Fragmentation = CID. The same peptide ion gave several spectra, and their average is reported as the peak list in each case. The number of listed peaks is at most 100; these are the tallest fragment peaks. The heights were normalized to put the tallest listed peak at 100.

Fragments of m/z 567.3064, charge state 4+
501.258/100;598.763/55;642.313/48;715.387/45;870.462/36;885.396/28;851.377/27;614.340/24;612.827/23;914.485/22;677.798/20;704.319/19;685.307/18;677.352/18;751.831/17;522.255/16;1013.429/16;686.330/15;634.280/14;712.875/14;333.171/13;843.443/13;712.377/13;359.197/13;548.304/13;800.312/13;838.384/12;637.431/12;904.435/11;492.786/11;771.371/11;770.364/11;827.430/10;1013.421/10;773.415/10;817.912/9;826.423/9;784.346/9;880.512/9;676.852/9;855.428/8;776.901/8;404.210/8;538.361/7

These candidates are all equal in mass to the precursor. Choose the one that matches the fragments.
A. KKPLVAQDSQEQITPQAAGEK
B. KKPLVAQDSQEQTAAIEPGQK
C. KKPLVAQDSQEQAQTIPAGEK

The peptide is KKPLVAQDSQEQAQTIPAGEK (C). Count the b and y ions that match: 8 for A, 6 for B and 13 for C.

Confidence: 99%
Fragment matches: 333.171 y3 | 404.210 y4 | 501.258 y5 | 548.304 b10++ | 612.827 b11++ | 614.340 y6 | 637.431 b6 | 676.852 b12++ | 712.377 b13++ | 712.875 b13++ isotope | 715.387 y7 | 817.912 b15-H2O++ | 826.423 y8-NH3 | 843.443 y8 | 880.512 b8 | 914.485 y9